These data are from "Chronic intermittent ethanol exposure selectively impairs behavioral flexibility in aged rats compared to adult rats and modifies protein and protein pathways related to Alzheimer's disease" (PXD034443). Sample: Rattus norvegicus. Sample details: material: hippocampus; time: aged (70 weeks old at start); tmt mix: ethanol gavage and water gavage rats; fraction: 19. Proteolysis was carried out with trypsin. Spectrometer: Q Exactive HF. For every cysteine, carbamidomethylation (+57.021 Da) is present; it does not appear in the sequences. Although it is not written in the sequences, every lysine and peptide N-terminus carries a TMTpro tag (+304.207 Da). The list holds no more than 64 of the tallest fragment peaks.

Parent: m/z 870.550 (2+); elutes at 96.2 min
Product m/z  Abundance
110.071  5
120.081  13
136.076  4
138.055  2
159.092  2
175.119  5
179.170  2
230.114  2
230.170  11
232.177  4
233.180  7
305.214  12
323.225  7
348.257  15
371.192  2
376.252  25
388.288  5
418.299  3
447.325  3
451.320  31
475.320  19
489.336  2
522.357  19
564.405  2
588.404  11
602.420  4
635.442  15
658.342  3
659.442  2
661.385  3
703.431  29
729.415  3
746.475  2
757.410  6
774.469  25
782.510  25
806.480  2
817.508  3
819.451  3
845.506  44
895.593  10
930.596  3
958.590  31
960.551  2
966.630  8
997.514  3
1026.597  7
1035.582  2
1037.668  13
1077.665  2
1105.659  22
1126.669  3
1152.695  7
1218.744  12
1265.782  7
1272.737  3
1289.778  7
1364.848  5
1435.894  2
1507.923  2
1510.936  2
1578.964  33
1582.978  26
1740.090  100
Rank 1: AVLDAAIFLAK
Match probability: 99%
Elemental formula: C70[13C]14H140N14[15N]4O20
Matched intensity: 75%
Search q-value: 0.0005
Observed mass: 1739.085 Da
Order not fixed by the main ion series: none
Fragment ions: [(120.081, "immonium F"), (305.214, "intact tag"), (348.257, "a1"), (371.192, "int. LDAA"), (376.252, "b1"), (447.325, "a2"), (451.320, "y1"), (475.320, "b2"), (522.357, "y2"), (588.404, "b3"), (635.442, "y3"), (703.431, "b4"), (746.475, "a5"), (774.469, "b5"), (782.510, "y4"), (817.508, "a6"), (845.506, "b6"), (895.593, "y5"), (930.596, "a7"), (958.590, "b7"), (966.630, "y6"), (1037.668, "y7"), (1077.665, "a8"), (1105.659, "b8"), (1152.695, "y8"), (1218.744, "b9"), (1265.782, "y9"), (1289.778, "b10"), (1364.848, "y10"), (1740.090, "precursor")]